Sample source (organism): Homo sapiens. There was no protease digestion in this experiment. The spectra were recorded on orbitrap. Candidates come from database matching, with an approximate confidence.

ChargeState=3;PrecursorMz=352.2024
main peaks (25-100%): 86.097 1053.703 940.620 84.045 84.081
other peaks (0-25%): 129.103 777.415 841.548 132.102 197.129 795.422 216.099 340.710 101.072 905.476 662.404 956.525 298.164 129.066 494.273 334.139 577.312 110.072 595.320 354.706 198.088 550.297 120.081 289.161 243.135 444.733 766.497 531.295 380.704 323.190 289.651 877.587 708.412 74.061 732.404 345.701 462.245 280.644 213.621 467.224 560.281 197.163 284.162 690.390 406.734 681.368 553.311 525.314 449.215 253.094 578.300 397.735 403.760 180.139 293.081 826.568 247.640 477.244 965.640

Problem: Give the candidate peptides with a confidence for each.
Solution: KLDHTLSQI, 0.99

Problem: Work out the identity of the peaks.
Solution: 74.061 = T immonium, 84.045 = Q-NH3 immonium, 84.081 = K-NH3 immonium, 86.097 = L/I immonium, 101.072 = Q immonium, 110.072 = H immonium, 132.102 = y1, 243.135 = y2-NH3, 247.640 = b4^2+, 289.161 = b5-H2O^2+, 289.651 = b5-NH3^2+, 298.164 = b5^2+, 345.701 = b6-H2O^2+, 354.706 = b6^2+, 467.224 = internal LDHT, 477.244 = b4-NH3, 494.273 = b4, 577.312 = b5-H2O, 578.300 = b5-NH3, 595.320 = b5, 690.390 = b6-H2O, 708.412 = b6

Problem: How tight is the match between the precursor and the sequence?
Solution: Against the calculated m/z of 352.2012, the error is +3.3 ppm.